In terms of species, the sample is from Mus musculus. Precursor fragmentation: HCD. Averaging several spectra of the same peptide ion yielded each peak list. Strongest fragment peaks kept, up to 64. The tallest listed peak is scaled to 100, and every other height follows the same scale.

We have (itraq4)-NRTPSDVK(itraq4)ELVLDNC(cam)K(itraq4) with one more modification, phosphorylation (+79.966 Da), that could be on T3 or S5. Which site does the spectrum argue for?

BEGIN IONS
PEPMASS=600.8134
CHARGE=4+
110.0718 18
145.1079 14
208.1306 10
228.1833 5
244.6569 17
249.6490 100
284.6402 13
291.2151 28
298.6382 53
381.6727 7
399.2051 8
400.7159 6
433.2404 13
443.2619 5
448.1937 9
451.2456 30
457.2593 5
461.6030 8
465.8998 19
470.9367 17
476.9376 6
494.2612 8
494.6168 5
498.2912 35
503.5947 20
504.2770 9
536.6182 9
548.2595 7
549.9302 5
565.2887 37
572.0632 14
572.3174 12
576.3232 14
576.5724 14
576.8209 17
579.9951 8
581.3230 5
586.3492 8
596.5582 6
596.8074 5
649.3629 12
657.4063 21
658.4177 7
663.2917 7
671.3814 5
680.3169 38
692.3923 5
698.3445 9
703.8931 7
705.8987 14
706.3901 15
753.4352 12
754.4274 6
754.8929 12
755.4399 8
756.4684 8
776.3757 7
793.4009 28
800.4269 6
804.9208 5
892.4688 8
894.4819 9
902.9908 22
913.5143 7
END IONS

T3 bears the modification, and the peptide is (itraq4)-NRT(ph)PSDVK(itraq4)ELVLDNC(cam)K(itraq4). Evidence: b3²⁺ at 298.6382 and y13²⁺ at 902.9908. Fits T3. Does not fit S5.

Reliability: firm, 99%
Interpreted peaks: y1 at 291.2151; y2 at 451.2456; y3 at 565.2887; y4 at 680.3169; y5 at 793.4009; y6 at 892.4688; y9²⁺ at 703.8931; y10²⁺ at 753.4352; y13²⁺ at 902.9908; b2²⁺ at 208.1306; b3²⁺ at 298.6382; b6²⁺ at 448.1937; b9²⁺ at 698.3445; b9³⁺ at 465.8998; b10²⁺ at 754.8929; b10³⁺ at 503.5947; b11³⁺ at 536.6182; y2-H2O at 433.2404; y3-NH3 at 548.2595; y4-NH3 at 663.2917; y5-NH3 at 776.3757; y13-NH3²⁺ at 894.4819; b3-H3PO4 at 498.2912; b3-H3PO4²⁺ at 249.6490; b5-H2O²⁺ at 381.6727; b6-H3PO4²⁺ at 399.2051; b9-H3PO4²⁺ at 649.3629; b10-H3PO4²⁺ at 705.8987; b11-H3PO4²⁺ at 755.4399; p-H3PO4⁴⁺ at 576.3232; p-NH3⁴⁺ at 596.5582; internal PSDVK(itraq4) at 671.3814; internal PSDVK(itraq4)E at 800.4269; whole tag at 145.1079; p-H3PO4⁴⁺ iso1 at 576.5724; p-H3PO4⁴⁺ iso2 at 576.8209; p-NH3⁴⁺ iso1 at 596.8074; b10-H3PO4²⁺ iso1 at 706.3901